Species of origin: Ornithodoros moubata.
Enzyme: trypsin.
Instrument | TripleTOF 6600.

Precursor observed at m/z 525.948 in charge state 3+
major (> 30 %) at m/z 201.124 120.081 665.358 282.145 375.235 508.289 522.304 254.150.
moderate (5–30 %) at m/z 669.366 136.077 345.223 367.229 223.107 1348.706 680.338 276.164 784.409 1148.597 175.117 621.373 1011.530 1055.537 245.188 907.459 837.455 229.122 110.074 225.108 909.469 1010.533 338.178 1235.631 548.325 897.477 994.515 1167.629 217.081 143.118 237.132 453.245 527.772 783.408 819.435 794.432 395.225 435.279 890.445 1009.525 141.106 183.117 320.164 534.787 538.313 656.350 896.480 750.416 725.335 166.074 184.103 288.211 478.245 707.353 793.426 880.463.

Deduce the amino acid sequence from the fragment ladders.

Precursor m/z 525.948 at 3+ works out to 1574.822 Da neutral mass.

y series from the C-terminal end, starting value H2O + H+ (19.018):
y1 175.117: +156.099 = R
y2 276.164: +101.047 = T
y3 375.235: +99.071 = V
y4 522.304: +147.069 = F
y5 669.366: +147.062 = F
y6 783.408: +114.042 = N
y8 1010.533: +227.125 = possibly A + R, or L/I + N, or Q + V (order not shown)
How far from the last y ion to MH+? 565.30 = a gap that this step does not resolve

The b ions, taken from the N-terminus, build up from a proton (1.007):
b2 229.122: +228.115 = possibly D + L/I, or E + V (order not shown)
b? 680.338: +451.216 = a gap that this step does not resolve
b? 793.426: +113.088 = L/I
b? 907.459: +114.033 = N

Given the precursor mass, the b ion at 229.122 and the y ion at 1010.533 break bonds that are 337.18 apart: a gap that this step does not resolve
Given the precursor mass, the b ion at 680.338 and the y ion at 1010.533 break bonds that are 114.03 apart: N

What the steps support is [gap 228.115][gap 337.18]NLNFFVTR; they leave the rest open. Mass does not tell L from I, so L stands for either.

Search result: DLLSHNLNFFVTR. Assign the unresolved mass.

228.115 = DL (calculated 228.111)
337.18 = LSH (calculated 337.175)
The peptide's calculated mass is 1574.821 Da.

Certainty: 99%
Peaks accounted for: {"a(2)": 201.124, "immonium F": 120.081, "y(11)-H2O++": 665.358, "y(3)": 375.235, "y(4)": 522.304, "y(5)": 669.366, "b(6)": 680.338, "y(2)": 276.164, "y(1)": 175.117, "b(8)": 907.459, "b(2)": 229.122, "immonium H": 110.074, "y(8)": 1010.533, "b(9)++": 527.772, "y(6)": 783.408, "b(8)-NH3": 890.445, "b(7)": 793.426}